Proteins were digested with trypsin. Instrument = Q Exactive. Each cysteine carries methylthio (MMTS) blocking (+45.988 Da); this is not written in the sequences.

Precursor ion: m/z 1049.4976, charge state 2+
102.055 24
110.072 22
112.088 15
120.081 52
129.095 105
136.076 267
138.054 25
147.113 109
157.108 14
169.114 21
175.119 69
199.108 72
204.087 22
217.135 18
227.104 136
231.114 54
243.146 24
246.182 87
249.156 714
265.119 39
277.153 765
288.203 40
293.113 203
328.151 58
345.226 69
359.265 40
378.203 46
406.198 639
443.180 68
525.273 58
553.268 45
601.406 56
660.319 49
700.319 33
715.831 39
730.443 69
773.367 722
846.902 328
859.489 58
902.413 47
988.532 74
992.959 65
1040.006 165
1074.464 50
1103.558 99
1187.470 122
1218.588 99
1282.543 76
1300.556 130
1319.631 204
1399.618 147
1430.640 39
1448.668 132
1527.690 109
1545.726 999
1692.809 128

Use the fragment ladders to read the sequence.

The neutral mass is 2096.981 Da for the 2+ precursor at m/z 1049.4976.

Beginning at water plus a proton (19.018), read the y ions from the C-terminus:
y1 147.113: +128.095 = K
y2 246.182: +99.069 = V
y3 359.265: +113.083 = L/I
y5 601.406: +242.141 = a gap (could be E + L/I, or K + N, in either order)
y6 730.443: +129.037 = E
y7 859.489: +129.046 = E
y8 988.532: +129.043 = E
y9 1103.558: +115.026 = D
y10 1218.588: +115.030 = D
y11 1319.631: +101.043 = T
y12 1448.668: +129.037 = E
y13 1545.726: +97.058 = P
y14 1692.809: +147.083 = F
From the final y ion to the full peptide (MH+): 405.18 = residues not identified by this step

Stepping through the b ions from the N-terminus, beginning from a proton (1.007):
b2 277.153: +276.146 = a gap (could be L/I + Y, in either order)
b3 406.198: +129.045 = E
b4 553.268: +147.070 = F

Sequence with mass gaps: <gap 276.146>EFPETDDEEE<gap 242.141>LVK. Mass does not tell L from I, so L stands for either.

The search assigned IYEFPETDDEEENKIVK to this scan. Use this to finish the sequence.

Gap 276.146 -> IY (276.147)
Gap 242.141 -> NK (242.138)
Total: 2096.979 Da calculated, 2096.981 Da from the precursor.

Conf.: 0.99
Annotated peaks: y(1) (147.113); y(2) (246.182); y(3) (359.265); y(5) (601.406); y(6) (730.443); y(7) (859.489); y(8) (988.532); y(9) (1103.558); y(10) (1218.588); y(11) (1319.631); y(11)^2+ (660.319); y(12) (1448.668); y(13) (1545.726); y(13)^2+ (773.367); y(14) (1692.809); y(14)^2+ (846.902); y(16)^2+ (992.959); b(2) (277.153); b(3) (406.198); b(4) (553.268); y(12)-H2O^2+ (715.831); y(15)-H2O^2+ (902.413); a(3) (378.203); a(4) (525.273); int PE-CO (199.108); int PE (227.104); int NK (243.146); int YE-CO (265.119); int YE (293.113); int PET (328.151); int PETD (443.180); imm E (102.055); imm F (120.081); imm Y (136.076)